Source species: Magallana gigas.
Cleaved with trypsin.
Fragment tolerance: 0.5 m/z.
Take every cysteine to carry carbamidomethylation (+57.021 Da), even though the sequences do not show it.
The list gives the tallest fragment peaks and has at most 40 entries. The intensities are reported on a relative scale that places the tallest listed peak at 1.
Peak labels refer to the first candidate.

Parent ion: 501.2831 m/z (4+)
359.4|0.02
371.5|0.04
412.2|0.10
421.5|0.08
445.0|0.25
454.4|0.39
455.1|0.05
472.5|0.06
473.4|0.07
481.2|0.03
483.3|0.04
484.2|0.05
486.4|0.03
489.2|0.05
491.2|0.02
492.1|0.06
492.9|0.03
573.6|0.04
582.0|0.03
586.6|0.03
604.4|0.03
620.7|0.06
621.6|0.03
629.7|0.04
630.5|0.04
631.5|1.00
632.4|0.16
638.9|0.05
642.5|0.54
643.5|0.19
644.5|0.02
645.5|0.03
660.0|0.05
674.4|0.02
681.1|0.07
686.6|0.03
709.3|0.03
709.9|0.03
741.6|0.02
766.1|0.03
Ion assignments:
- 359.4: y3 +LVK
- 642.5: y6 +GLL
- 741.6: y7 +V
- 631.5: b11(2+)
- 454.4: b12(3+) or y4-H2O
- 643.5: y6 iso1
Potential peptides:
1. VPVYEHHEGNVVGLLLVK	good, 90%
Modified residues: none | Bond coverage: 3 of 17 | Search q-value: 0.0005 | Protein match: Metal transporter CNNM2 (CGI_10016516, K1QWS8) | Stretches of unproven order: V1-V11, G13-L15, L16-K18